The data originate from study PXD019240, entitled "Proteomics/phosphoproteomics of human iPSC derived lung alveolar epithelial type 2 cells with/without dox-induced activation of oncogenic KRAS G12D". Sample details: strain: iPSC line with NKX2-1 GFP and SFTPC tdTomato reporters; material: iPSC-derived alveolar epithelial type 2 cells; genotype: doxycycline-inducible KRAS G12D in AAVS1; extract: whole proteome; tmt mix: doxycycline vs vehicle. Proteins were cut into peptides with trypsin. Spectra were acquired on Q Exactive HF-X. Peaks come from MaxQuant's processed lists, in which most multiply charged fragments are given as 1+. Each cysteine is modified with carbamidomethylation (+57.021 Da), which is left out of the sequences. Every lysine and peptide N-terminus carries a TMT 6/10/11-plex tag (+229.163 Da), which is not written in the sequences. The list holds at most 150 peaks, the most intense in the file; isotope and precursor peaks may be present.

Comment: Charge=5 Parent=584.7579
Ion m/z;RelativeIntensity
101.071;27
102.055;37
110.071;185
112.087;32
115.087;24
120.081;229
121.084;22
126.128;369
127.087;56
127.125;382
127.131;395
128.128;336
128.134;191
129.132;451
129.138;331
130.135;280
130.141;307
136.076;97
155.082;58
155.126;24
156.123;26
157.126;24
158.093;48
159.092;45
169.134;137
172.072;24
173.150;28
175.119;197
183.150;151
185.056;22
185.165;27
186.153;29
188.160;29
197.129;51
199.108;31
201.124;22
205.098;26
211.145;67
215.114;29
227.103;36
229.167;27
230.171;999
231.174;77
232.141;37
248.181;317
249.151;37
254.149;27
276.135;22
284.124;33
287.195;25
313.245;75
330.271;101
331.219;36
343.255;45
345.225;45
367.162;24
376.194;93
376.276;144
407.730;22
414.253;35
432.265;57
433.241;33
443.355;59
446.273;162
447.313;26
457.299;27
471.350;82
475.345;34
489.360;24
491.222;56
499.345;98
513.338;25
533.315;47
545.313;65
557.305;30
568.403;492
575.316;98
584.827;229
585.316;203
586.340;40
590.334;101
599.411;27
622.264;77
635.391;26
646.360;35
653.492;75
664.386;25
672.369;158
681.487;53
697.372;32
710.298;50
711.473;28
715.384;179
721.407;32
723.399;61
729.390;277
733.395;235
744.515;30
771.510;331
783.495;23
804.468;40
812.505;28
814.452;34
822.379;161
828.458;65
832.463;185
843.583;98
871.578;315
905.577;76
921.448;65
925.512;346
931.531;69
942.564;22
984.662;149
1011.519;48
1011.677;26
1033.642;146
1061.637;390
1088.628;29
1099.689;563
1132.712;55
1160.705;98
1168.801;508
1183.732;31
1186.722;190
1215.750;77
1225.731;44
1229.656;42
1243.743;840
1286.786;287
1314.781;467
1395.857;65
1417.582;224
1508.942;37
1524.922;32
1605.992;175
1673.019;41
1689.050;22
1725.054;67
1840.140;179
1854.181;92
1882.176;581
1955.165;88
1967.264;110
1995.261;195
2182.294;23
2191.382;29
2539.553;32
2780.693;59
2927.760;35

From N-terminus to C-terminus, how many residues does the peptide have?
The peptide is 22 residues long.

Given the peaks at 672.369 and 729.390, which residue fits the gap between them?
The peaks are 57.021 apart, matching glycine (G) with residue mass 57.021.

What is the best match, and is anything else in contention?
1) GQKVLDSGAPIKIPVGPETLGR: 0.99

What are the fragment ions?
mz,ion
101.071,Q immonium
102.055,E immonium
112.087,R-NH3 immonium
126.128,tag reporter
127.125,tag reporter
127.131,tag reporter
128.128,tag reporter
128.134,tag reporter
129.132,tag reporter
129.138,tag reporter
130.135,tag reporter
130.141,tag reporter
158.093,y1-NH3
175.119,y1
215.114,y2-NH3
230.171,whole tag
231.174,whole tag iso1
232.141,y2
254.149,int(PVG)
284.124,int(GPE)
287.195,b1
345.225,y3
446.273,y4
557.305,y5-H2O
568.403,int(PIK)
575.316,y5
672.369,y6
681.487,int(PIKI)
729.390,y7
744.515,a3
828.458,y8
843.583,a4
871.578,b4
925.512,y9
984.662,b5
1099.689,b6
1186.722,b7
1215.750,a8
1225.731,b8-H2O
1243.743,b8
1286.786,a9
1314.781,b9
1395.857,y11
1508.942,y12
1524.922,b11
1605.992,y13
1854.181,a12
1882.176,b12
1967.264,a13
1995.261,b13
2191.382,b15

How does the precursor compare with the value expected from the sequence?
m/z (calc) = 584.7578; error = +0.2 ppm.

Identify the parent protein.
ATP synthase F(1) complex subunit beta, mitochondrial (ATP5F1B, P06576), residues 122 to 143.

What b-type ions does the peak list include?
b1, b4, b5, b6, b7, b8, b9, b11, b12, b13 and b15.

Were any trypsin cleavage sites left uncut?
Total missed: 2 (after K3 and K12).